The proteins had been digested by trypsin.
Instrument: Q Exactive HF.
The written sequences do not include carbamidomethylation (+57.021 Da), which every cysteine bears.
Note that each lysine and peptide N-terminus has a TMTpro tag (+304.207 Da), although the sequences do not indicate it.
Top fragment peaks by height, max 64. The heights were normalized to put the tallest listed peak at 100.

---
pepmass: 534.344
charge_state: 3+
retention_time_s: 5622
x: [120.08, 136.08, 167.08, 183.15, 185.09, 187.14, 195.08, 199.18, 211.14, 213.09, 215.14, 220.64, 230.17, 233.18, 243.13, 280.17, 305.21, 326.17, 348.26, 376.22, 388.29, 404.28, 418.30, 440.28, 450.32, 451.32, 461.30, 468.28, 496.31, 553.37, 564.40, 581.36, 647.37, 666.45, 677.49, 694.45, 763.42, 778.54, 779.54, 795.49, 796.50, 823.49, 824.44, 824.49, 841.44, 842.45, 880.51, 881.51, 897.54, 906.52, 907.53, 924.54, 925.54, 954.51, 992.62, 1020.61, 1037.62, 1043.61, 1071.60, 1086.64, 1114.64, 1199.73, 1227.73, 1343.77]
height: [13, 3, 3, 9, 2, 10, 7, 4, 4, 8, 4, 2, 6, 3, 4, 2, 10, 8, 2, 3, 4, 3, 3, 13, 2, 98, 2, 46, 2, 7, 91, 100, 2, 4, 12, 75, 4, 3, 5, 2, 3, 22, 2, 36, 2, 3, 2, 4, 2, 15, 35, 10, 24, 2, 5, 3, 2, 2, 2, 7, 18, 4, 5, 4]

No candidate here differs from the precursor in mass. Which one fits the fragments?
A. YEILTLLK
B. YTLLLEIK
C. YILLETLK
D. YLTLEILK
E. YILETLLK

Candidate E: YILETLLK. Matched b and y ions per candidate: 8 for A, 5 for B, 6 for C, 8 for D and 10 for E.

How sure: very strong
Matched peaks:
136.08 → Y immonium
187.14 → int(TL-CO)
215.14 → int(TL)
243.13 → int(LE)
305.21 → intact tag
440.28 → a1
451.32 → y1
468.28 → b1
553.37 → a2
564.40 → y2
581.36 → b2
666.45 → a3
677.49 → y3
694.45 → b3
778.54 → y4
795.49 → a4
823.49 → b4
906.52 → b5-H2O
924.54 → b5
1037.62 → b6